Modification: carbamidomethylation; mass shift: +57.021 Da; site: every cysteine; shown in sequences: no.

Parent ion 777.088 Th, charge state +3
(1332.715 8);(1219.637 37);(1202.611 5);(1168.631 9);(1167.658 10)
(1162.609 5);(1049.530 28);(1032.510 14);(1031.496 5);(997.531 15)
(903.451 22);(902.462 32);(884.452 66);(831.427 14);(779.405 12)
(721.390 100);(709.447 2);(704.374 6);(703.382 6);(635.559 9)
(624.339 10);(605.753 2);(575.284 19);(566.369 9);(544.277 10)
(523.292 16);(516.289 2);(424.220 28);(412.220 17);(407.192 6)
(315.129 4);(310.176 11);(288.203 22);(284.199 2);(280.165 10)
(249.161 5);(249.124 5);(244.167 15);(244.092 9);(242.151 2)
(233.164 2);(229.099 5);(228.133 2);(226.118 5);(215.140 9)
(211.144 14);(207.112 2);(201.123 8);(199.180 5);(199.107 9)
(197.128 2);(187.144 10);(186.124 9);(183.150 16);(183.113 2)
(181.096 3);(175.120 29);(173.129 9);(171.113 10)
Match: KSGTTLNEAFLGLLYPTVNYK (confident)
PTMs: none
Matched intensity: 70%
Backbone bonds with an ion: 12 of 20
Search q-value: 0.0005
Observed mass: 2328.242 Da
Stretches of unproven order: K1-E8, Y20-K21
Assigned peaks: 171.113 -> internal-LG, 173.129 -> internal-TV-CO, 183.113 -> internal-TV-H2O, 187.144 -> internal-TL-CO, 197.128 -> internal-TL-H2O, 199.107 -> b2-NH3, 201.123 -> internal-TV, 215.140 -> internal-TL, 228.133 -> internal-LN, 244.092 -> internal-NE, 284.199 -> internal-LGL, 310.176 -> y2, 315.129 -> internal-NEA, 407.192 -> y3-NH3, 412.220 -> internal-PTVN, 424.220 -> y3, 523.292 -> y4, 575.284 -> internal-PTVNY, 624.339 -> y5, 703.382 -> y6-H2O, 704.374 -> y6-NH3, 721.390 -> y6, 831.427 -> b8, 884.452 -> y7, 902.462 -> b9, 997.531 -> y8, 1032.510 -> b10-NH3, 1049.530 -> b10, 1162.609 -> b11, 1167.658 -> y10, 1202.611 -> b12-NH3, 1219.637 -> b12, 1332.715 -> b13

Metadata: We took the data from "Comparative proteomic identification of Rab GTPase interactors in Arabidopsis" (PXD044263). The biological material was derived from Arabidopsis thaliana. Recorded for this sample: strain: Col-0; material: roots; treatment: naphthyl acetic acid; dose: 5 µM; time: 3 days after treatment (17 days growth); medium: 0.3x Murashige and Skoog, 1% sucrose, liquid; extract: anti-GFP co-immunoprecipitation of crosslinked microsomes. Digestion: trypsin. Data acquired on Q Exactive.